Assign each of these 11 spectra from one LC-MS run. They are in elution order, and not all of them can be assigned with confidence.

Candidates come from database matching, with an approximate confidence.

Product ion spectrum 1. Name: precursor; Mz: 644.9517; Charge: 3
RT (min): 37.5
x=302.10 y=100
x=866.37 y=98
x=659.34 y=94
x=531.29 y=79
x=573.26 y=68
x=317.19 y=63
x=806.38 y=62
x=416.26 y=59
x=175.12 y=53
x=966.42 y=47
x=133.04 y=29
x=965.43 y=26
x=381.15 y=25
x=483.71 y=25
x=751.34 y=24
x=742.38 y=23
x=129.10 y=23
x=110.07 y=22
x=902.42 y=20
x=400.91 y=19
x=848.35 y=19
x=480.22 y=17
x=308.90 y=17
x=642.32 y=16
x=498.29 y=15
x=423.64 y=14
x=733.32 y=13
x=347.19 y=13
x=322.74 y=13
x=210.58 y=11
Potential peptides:
1. ENHVAAEDVC[Carbamidomethyl]M[Oxidation]QDVAAR with an M+2 precursor, probability 0.99
Molecular formula: C76H123N25O30S2
Monoisotopic mass: 1929.8309 Da
Precursor neutral mass: 1931.833 Da (M+2 peak)
Order not fixed by the main ion series: E1-H3, A5-E7
Ion assignments:
175.12	y1+
317.19	y3+
416.26	y4+
531.29	y5+
659.34	y6+
806.38	y7+
966.42	y8+
483.71	y8++
381.15	b3+
480.22	b4+
751.34	b7+
866.37	b8+
965.43	b9+
642.32	y6-NH3+
742.38	y7-CH4SO+
902.42	y8-CH4SO+
733.32	b7-H2O+
848.35	b8-H2O+
110.07	H immonium
133.04	C(cam) immonium

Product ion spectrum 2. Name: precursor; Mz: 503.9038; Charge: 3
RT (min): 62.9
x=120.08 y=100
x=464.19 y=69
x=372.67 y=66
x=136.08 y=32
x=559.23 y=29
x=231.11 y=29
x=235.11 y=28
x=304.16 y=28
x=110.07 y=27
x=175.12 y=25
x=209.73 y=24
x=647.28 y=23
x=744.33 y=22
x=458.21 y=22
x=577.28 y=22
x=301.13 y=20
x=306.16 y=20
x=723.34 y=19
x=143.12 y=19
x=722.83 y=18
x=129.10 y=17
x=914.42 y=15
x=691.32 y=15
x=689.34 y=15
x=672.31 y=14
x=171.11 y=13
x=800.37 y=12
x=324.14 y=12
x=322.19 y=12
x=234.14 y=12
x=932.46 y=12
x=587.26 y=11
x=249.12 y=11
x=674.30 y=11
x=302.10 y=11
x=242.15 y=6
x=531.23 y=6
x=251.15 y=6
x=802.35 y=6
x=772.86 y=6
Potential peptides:
1. EFYHLQNLC[Carbamidomethyl]ER with an M+1 precursor, probability 0.99
Molecular formula: C66H97N19O20S
Monoisotopic mass: 1507.6878 Da
Precursor neutral mass: 1508.690 Da (M+1 peak)
Order not fixed by the main ion series: E1-H4, L5-Q6
Ion assignments:
175.12	y1+
304.16	y2+
464.19	y3+
577.28	y4+
691.32	y5+
932.46	y7+
674.30	y5-NH3+
802.35	y6-NH3+
458.21	y7-NH3++
559.23	b4-H2O+
672.31	b5-H2O+
800.37	b6-H2O+
914.42	b7-H2O+
249.12	a2+
242.15	LQ internal
251.15	HL internal
301.13	YH internal
110.07	H immonium
120.08	F immonium
136.08	Y immonium

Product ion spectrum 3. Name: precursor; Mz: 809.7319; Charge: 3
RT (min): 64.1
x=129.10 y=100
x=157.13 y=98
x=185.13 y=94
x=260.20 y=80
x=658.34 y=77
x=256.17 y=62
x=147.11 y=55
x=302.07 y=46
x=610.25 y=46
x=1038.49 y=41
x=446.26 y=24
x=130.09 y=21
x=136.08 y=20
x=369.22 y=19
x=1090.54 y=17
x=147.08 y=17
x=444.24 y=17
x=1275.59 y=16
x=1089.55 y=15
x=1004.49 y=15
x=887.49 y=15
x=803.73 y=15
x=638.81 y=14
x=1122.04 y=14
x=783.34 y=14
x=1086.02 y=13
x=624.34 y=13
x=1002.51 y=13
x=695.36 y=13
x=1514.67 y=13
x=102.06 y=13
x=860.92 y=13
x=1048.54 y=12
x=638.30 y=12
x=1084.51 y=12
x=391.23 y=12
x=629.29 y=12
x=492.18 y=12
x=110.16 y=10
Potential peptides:
1. ALAYKDNFDLGESDTKPDGELK with an M+1 precursor, probability 0.99
Molecular formula: C106H164N26O39
Monoisotopic mass: 2425.1649 Da
Precursor neutral mass: 2426.174 Da (M+1 peak)
Order not fixed by the main ion series: A1-L2, K5-D9, G11-E12, T15-K16, P17-D18, G19-E20
Ion assignments:
147.11	y1+
260.20	y2+
446.26	y4+
658.34	y6+
887.49	y8+
444.24	y8++
1002.51	y9+
1089.55	y10+
1275.59	y12+
638.30	y12++
1004.49	y18++
1086.02	y19++
185.13	b2+
256.17	b3+
1038.49	b9+
129.10	y1-H2O+
130.09	y1-NH3+
629.29	y12-H2O++
157.13	a2+
803.73	precursor-NH3+++
492.18	DNFD internal
102.06	E immonium
136.08	Y immonium

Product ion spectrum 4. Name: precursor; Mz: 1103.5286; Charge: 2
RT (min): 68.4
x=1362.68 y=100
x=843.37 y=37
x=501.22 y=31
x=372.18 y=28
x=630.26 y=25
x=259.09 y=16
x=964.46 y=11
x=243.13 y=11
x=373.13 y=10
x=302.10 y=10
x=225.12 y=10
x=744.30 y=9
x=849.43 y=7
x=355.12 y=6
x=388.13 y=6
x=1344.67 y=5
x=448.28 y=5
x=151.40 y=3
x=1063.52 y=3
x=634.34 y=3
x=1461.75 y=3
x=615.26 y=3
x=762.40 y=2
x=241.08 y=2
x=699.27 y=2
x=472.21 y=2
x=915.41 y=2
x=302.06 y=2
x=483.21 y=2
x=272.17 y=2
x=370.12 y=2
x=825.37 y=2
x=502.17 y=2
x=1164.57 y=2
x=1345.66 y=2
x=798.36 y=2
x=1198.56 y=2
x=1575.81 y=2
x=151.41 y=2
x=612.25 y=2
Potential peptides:
1. EEENDILQQRLQQYENR with an M+1 precursor, probability 0.55
2. other, probability 0.45
Precursor neutral mass: 2205.043 Da (M+1 peak)
Ion assignments:
1362.68	y10+
259.09	b2+
388.13	b3+
843.37	b7+
1344.67	y10-H2O+
1345.66	y10-NH3+
241.08	b2-H2O+
370.12	b3-H2O+
825.37	b7-H2O+
355.12	EEN-H2O internal
373.13	EEN internal
472.21	ENDI internal

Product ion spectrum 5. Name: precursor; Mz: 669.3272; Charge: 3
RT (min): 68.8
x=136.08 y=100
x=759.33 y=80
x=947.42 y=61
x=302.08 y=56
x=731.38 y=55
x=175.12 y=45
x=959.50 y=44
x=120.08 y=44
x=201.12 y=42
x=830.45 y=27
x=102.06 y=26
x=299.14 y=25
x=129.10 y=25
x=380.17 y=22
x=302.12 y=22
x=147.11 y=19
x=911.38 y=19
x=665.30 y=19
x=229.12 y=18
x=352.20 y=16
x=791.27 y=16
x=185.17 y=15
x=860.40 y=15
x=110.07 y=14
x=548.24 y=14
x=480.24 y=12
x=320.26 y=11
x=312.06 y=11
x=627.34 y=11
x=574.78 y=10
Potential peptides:
1. AGRFDALVEVSTPNEEDR with an M+1 precursor, probability 0.90
Molecular formula: C84H133N25O32
Monoisotopic mass: 2003.9548 Da
Precursor neutral mass: 2004.960 Da (M+1 peak)
Order not fixed by the main ion series: A1-L7, S11-T12, P13-N14, E15-D17
Ion assignments:
175.12	y1+
548.24	y4+
759.33	y6+
380.17	y6++
947.42	y8+
731.38	b7+
830.45	b8+
959.50	b9+
480.24	b9++
201.12	VE-CO internal
229.12	VE internal
102.06	E immonium
120.08	F immonium

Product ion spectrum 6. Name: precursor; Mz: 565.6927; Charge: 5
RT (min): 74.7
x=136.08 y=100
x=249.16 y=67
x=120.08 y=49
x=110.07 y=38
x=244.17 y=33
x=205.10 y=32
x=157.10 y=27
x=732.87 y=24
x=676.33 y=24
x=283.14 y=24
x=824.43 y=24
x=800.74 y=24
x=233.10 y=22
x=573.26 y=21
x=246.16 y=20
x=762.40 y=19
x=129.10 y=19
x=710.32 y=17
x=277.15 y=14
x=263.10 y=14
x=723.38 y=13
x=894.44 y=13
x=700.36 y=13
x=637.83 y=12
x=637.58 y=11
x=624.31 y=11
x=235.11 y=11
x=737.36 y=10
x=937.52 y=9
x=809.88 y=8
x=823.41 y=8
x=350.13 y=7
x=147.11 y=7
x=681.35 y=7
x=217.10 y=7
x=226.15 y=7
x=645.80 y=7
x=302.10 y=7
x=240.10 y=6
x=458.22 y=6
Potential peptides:
1. LYFDSVGHYSRPDVLHLTVNEHPK with an M+1 precursor, probability 0.90
Molecular formula: C129H191N35O37
Monoisotopic mass: 2822.4140 Da
Organism: Arabidopsis thaliana
Precursor neutral mass: 2823.427 Da (M+1 peak)
Order not fixed by the main ion series: L1-Y2, S5-V6, G7-H16, N20-H22
Ion assignments:
147.11	y1+
244.17	y2+
624.31	y5+
723.38	y6+
824.43	y7+
937.52	y8+
700.36	y18+++
762.40	y20+++
800.74	y21+++
277.15	b2+
129.10	y1-H2O+
226.15	y2-H2O+
809.88	b14-H2O++
249.16	a2+
157.10	VG internal
235.11	FD-CO internal
263.10	FD internal
350.13	FDS internal
110.07	H immonium
120.08	F immonium
136.08	Y immonium

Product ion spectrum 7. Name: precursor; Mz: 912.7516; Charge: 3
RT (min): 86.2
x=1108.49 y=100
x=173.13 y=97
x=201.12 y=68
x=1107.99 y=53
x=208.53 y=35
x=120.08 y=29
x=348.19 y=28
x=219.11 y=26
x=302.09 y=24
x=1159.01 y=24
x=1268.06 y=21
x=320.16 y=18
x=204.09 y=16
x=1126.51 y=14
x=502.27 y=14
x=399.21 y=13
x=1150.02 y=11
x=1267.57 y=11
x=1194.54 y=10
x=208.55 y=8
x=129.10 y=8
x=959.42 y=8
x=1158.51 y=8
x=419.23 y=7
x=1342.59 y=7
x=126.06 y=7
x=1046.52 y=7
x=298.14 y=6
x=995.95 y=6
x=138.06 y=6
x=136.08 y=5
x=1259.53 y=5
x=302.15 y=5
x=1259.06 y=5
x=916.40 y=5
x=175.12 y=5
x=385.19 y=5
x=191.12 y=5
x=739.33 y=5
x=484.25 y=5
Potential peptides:
1. TVFATPEASFGFHTDC[Carbamidomethyl]GFSYIHSR with an M+2 precursor, probability 0.90
Molecular formula: C124H172N32O37S
Monoisotopic mass: 2733.2282 Da
Precursor neutral mass: 2735.233 Da (M+2 peak)
Order not fixed by the main ion series: T1-V2, P6-A8, S9-H13, T14-D15, C16-I21, H22-S23
Ion assignments:
175.12	y1+
399.21	y3+
1126.51	y9+
1342.59	y11+
959.42	y16++
1107.99	y19++
1158.51	y20++
1267.57	y22++
201.12	b2+
348.19	b3+
419.23	b4+
1259.06	y22-NH3++
502.27	b5-H2O+
173.13	a2+
191.12	FA-CO internal
219.11	FA internal
298.14	PEA internal
302.15	FAT-H2O internal
320.16	FAT internal
120.08	F immonium
136.08	Y immonium
1108.49	y19++ iso1
1159.01	y20++ iso1
1268.06	y22++ iso1

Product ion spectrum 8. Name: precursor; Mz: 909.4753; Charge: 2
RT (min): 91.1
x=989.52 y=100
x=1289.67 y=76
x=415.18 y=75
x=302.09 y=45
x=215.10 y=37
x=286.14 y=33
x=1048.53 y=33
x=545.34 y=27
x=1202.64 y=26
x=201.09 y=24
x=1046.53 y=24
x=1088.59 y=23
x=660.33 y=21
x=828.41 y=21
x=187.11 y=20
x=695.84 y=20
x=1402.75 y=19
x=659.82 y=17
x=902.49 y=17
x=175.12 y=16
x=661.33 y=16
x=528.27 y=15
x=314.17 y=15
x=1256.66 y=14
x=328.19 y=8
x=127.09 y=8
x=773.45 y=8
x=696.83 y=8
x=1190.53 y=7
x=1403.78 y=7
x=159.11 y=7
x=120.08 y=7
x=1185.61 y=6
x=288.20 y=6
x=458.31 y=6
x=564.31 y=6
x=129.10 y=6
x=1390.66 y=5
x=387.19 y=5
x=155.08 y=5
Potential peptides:
1. DVAEISNVSELDSGLIR with an M+1 precursor, probability 0.99
Molecular formula: C76H129N21O30
Monoisotopic mass: 1815.9214 Da
Precursor neutral mass: 1816.936 Da (M+1 peak)
Order not fixed by the main ion series: D1-V2, L11-D12, G14-L15
Ion assignments:
175.12	y1+
288.20	y2+
458.31	y4+
545.34	y5+
773.45	y7+
902.49	y8+
989.52	y9+
1088.59	y10+
1202.64	y11+
1289.67	y12+
1402.75	y13+
215.10	b2+
286.14	b3+
415.18	b4+
528.27	b5+
828.41	b8+
1185.61	y11-NH3+
187.11	a2+
387.19	a4+
201.09	AE internal
314.17	AEI internal

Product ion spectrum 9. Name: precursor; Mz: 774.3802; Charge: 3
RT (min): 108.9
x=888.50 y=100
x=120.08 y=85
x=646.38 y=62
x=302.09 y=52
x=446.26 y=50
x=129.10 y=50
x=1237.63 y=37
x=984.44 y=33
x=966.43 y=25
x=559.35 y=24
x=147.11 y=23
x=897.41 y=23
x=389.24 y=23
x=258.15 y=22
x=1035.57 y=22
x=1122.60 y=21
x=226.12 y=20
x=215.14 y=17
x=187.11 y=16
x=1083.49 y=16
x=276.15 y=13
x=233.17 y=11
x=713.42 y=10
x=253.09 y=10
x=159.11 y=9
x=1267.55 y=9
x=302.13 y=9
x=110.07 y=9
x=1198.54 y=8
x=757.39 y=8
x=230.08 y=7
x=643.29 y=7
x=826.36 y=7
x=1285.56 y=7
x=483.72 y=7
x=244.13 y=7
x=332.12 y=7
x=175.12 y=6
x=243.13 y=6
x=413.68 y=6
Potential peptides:
1. KDPQQNDASVDSFLESLGLEK with an M+1 precursor, probability 0.99
Molecular formula: C99H158N26O38
Monoisotopic mass: 2319.1230 Da
Precursor neutral mass: 2320.119 Da (M+1 peak)
Order not fixed by the main ion series: K1-D2, P3-D7, L14-E15
Ion assignments:
147.11	y1+
276.15	y2+
389.24	y3+
446.26	y4+
559.35	y5+
646.38	y6+
888.50	y8+
1035.57	y9+
1122.60	y10+
1237.63	y11+
244.13	b2+
826.36	b7+
413.68	b7++
897.41	b8+
984.44	b9+
1083.49	b10+
1198.54	b11+
1285.56	b12+
643.29	b12++
129.10	y1-H2O+
258.15	y2-H2O+
226.12	b2-H2O+
966.43	b9-H2O+
483.72	b9-H2O++
1267.55	b12-H2O+
159.11	SV-CO internal
187.11	SV internal
215.14	LE-CO internal
230.08	ND internal
243.13	LE internal
120.08	F immonium

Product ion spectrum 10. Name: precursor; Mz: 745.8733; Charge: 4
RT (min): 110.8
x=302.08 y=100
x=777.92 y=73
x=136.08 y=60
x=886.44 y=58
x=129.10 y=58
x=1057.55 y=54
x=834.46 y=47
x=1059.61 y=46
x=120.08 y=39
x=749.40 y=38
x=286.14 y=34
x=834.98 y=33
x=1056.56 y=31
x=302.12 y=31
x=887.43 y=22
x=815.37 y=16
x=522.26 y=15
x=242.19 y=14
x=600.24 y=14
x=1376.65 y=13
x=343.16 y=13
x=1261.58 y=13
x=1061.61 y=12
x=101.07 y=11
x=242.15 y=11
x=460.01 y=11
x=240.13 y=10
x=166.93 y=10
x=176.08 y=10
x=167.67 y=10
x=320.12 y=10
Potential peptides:
1. KM[Oxidation]YEC[Carbamidomethyl]IENDLLGSLQLGIHNISPYR with an M+1 precursor, probability 0.90
Molecular formula: C130H207N35O41S2
Monoisotopic mass: 2978.4630 Da
Precursor neutral mass: 2979.464 Da (M+1 peak)
Order not fixed by the main ion series: K1-D9, G12-L16, G17-I18, N20-I21, S22-R25
Ion assignments:
522.26	y4+
749.40	y6+
886.44	y7+
1056.56	y9+
777.92	y14++
834.46	y15++
600.24	b9++
343.16	NDL internal
101.07	Q immonium
136.08	Y immonium

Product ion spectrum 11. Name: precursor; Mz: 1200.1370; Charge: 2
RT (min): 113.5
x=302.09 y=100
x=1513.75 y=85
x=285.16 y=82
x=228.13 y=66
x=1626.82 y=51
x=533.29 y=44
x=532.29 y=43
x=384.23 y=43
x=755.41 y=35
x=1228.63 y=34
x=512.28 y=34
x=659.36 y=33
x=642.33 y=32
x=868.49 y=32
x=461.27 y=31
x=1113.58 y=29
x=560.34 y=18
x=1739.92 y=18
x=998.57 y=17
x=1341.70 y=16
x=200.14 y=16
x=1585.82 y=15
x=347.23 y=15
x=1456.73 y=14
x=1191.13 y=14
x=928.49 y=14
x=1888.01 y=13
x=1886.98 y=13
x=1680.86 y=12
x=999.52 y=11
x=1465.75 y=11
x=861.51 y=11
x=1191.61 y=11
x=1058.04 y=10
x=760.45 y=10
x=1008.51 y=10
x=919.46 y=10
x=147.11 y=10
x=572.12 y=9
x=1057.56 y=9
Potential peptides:
1. NLGVQFLLGDLDDHTSLVNSIK with an M+1 precursor, probability 0.99
Molecular formula: C106H172N28O35
Monoisotopic mass: 2397.2540 Da
Precursor neutral mass: 2398.259 Da (M+1 peak)
Order not fixed by the main ion series: N1-L2, S16-L17, S20-I21
Ion assignments:
147.11	y1+
347.23	y3+
461.27	y4+
560.34	y5+
760.45	y7+
861.51	y8+
998.57	y9+
1113.58	y10+
1228.63	y11+
1341.70	y12+
1456.73	y13+
1513.75	y14+
1626.82	y15+
1739.92	y16+
1886.98	y17+
228.13	b2+
285.16	b3+
384.23	b4+
512.28	b5+
659.36	b6+
1057.56	b10+
999.52	y18-NH3++
642.33	b6-NH3+
755.41	b7-NH3+
868.49	b8-NH3+
200.14	a2+
1191.13	precursor-NH3++

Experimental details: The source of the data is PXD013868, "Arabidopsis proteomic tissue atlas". Material from Arabidopsis thaliana was analysed. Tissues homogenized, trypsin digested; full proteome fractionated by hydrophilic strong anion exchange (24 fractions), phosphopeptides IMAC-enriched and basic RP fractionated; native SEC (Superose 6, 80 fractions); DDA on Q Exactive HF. Sample details: strain: Columbia-0; genotype: wild type. The protein sample was treated with trypsin for digestion. Mass spectrometer: Q Exactive HF. Fragmentation method: HCD.